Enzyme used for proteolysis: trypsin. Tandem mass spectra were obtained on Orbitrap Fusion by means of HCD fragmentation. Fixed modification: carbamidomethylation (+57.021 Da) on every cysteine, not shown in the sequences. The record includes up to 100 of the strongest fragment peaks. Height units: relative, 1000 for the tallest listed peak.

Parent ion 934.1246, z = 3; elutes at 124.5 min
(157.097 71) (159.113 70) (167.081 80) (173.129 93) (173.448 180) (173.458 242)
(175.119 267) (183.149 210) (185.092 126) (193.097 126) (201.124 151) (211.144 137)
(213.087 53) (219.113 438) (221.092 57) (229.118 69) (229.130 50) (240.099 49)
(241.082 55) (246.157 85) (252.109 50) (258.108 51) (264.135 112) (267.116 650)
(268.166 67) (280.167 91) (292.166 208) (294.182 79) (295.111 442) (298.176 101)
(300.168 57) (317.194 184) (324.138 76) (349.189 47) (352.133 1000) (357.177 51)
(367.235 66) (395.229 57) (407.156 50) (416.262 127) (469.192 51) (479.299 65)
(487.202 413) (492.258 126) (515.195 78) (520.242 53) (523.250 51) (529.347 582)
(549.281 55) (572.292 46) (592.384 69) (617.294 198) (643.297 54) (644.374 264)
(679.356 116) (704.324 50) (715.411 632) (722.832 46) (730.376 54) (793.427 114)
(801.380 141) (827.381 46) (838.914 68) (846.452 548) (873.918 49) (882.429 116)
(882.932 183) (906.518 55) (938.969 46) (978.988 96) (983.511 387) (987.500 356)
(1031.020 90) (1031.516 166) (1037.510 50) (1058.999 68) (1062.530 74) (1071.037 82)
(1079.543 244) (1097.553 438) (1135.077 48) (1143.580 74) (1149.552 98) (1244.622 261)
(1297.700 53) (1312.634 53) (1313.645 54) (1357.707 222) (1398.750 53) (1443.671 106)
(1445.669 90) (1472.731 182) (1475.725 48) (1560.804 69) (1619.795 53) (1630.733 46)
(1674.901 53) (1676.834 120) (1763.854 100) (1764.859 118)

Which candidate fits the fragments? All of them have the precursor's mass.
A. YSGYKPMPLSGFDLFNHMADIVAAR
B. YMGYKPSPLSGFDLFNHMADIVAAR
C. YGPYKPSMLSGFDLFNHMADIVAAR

Answer B: YMGYKPSPLSGFDLFNHMADIVAAR. Count of matched b and y ions: 27 for A, 32 for B and 26 for C.

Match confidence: 99%
Ions assigned:
ion	m/z
b3	352.133
a2	267.116
y7	715.411
y5	529.347
y8	846.452
b2	295.111
y10	1097.553
a4	487.202
y9	983.511
y18^2	987.500
y1	175.119
y6	644.374
y11	1244.622
y20^2	1079.543
y12	1357.707
PL-CO internal	183.149
YK internal	292.166
PLSGFD internal	617.294
y3	317.194
y16^2+i	882.932
y13	1472.731
y19^2+i	1031.516
LS internal	201.124
PL internal	211.144
y4	416.262
PS internal	185.092
y9^2	492.258
GY-CO internal	193.097
y15	1676.834
y16+i	1764.859
y12^2	679.356
y16^2	882.429
b13	1443.671
SPL internal	298.176
y16	1763.854
y18-NH3^2	978.988
LS-CO internal	173.129
SPL-H2O internal	280.167
y19^2	1031.020
y2	246.157
y20-NH3^2	1071.037
PS-H2O internal	167.081
b4	515.195
a3	324.138
PS-CO internal	157.097
DL internal	229.118
y15^2	838.914
PSPL internal	395.229
GY internal	221.092
y3-NH3	300.168
y10^2	549.281
b5	643.297
y14	1619.795
y2-NH3	229.130
SGFD internal	407.156
NH internal	252.109
b9	1037.510
y16-NH3^2	873.918
y21-NH3^2	1135.077
GYK internal	349.189
y17^2	938.969
b7	827.381